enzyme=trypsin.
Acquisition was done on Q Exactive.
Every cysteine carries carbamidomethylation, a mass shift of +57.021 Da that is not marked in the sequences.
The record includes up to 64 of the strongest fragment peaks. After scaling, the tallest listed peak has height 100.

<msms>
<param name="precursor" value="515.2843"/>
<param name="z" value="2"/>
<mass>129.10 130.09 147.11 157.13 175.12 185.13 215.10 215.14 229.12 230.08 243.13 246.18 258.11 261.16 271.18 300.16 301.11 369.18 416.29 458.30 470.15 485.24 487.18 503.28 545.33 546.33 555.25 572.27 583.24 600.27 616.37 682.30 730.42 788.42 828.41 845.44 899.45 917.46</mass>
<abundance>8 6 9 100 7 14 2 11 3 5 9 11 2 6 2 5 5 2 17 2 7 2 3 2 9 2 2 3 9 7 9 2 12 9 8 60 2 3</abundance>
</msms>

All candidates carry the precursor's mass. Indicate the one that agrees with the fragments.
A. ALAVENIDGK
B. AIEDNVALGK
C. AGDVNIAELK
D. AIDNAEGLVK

The answer is D. The matched b and y ions number 3 for A, 3 for B, 1 for C and 10 for D.

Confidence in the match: high
Ions assigned: y1 = 147.11, y2 = 246.18, y4 = 416.29, y5 = 545.33, y6 = 616.37, y7 = 730.42, y8 = 845.44, b2 = 185.13, b3 = 300.16, b5 = 485.24, y1-H2O = 129.10, y1-NH3 = 130.09, y8-NH3 = 828.41, a2 = 157.13, internal ID = 229.12, internal DN = 230.08, internal AEG = 258.11, internal DNA = 301.11